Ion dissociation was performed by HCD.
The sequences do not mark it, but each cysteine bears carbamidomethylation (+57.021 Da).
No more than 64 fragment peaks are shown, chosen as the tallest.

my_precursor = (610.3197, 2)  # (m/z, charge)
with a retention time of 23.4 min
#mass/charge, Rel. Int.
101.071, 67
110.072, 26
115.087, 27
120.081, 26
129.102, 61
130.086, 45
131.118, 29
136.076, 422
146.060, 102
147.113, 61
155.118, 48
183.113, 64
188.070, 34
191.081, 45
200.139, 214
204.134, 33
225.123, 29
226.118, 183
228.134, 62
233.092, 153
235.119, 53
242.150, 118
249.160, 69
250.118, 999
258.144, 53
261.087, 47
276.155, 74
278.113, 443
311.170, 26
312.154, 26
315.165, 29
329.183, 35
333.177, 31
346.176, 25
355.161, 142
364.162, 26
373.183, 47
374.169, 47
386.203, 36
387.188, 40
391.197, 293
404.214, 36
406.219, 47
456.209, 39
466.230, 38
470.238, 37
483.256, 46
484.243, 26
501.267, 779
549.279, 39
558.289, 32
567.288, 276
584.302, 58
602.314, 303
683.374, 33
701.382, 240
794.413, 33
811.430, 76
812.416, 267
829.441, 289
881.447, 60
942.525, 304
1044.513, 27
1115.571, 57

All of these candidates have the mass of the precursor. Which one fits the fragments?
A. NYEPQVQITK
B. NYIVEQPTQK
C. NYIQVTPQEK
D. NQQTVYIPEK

(C)
Match counts for b and y ions: 3 for A, 5 for B, 10 for C and 2 for D.

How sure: 0.99
Marked peaks:
ion	m/z
immonium Q	101.071
y1-H2O	129.102
y1-NH3	130.086
immonium Y	136.076
y1	147.113
int(QV-CO)	200.139
int(PQ)	226.118
int(QV)	228.134
int(IQ)	242.150
a2	250.118
y2-H2O	258.144
b2-NH3	261.087
y2	276.155
b2	278.113
int(QVT-H2O)	311.170
int(QVT)	329.183
int(PQE)	355.161
b3-H2O	373.183
b3-NH3	374.169
y3-H2O	386.203
y3-NH3	387.188
b3	391.197
y3	404.214
y7-H2O++	406.219
int(TPQE)	456.209
y4-H2O	483.256
y4-NH3	484.243
y4	501.267
y5-H2O	584.302
y5	602.314
y6-H2O	683.374
y6	701.382
y7-H2O	811.430
y7-NH3	812.416
y7	829.441
y8	942.525